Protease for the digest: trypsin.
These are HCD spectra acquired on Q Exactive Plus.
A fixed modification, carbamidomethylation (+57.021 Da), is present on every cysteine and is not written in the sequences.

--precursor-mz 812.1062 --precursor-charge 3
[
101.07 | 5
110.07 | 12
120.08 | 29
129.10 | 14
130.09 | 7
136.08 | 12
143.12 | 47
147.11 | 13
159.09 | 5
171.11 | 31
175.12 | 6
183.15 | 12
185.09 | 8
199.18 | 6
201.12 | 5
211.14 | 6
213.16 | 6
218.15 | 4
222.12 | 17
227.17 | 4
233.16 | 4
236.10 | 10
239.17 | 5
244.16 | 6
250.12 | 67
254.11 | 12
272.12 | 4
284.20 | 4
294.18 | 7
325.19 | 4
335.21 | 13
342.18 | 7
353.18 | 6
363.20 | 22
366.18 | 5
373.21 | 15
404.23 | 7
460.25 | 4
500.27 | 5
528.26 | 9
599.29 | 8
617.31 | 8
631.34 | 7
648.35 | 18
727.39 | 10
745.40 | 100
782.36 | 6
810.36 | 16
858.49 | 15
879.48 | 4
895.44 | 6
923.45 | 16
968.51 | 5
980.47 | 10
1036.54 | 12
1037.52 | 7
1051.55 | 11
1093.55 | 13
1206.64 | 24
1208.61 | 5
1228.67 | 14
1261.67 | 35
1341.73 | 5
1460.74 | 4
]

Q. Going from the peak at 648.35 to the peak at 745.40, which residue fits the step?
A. The interval measures 97.05 and matches proline (P), residue mass 97.05.

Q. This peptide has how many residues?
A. Its length is 22 residues.

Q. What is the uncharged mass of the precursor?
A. 2433.297 Da, calculated as (m/z − 1.00728) × 3.

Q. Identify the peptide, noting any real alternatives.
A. AVLDTDLDHILPSSVLPPFWAK - 0.99

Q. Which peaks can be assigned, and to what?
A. 110.07 is H immonium, 120.08 is F immonium, 129.10 is y1-H2O, 130.09 is y1-NH3, 143.12 is a2, 147.11 is y1, 159.09 is W immonium, 171.11 is b2, 183.15 is int. LP-CO, 185.09 is int. PS, 199.18 is int. IL-CO, 201.12 is y2-NH3, 211.14 is int. LP, 213.16 is int. VL, 218.15 is y2, 227.17 is int. IL, 254.11 is int. PSS-H2O, 272.12 is int. PSS, 284.20 is b3, 342.18 is int. PPF, 366.18 is int. LDH, 373.21 is y6²⁺, 404.23 is y3, 500.27 is b5, 528.26 is int. PPFW, 599.29 is int. PPFWA, 648.35 is y5, 745.40 is y6, 858.49 is y7, 980.47 is b9, 1093.55 is b10, 1206.64 is b11, 1228.67 is y11

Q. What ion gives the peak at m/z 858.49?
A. m/z 858.49 is labelled y7, which refers to the last 7 residues (LPPFWAK), charge 1+.

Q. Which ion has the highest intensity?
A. That peak, m/z 745.40, is y6: the last 6 residues (PPFWAK), charge 1+.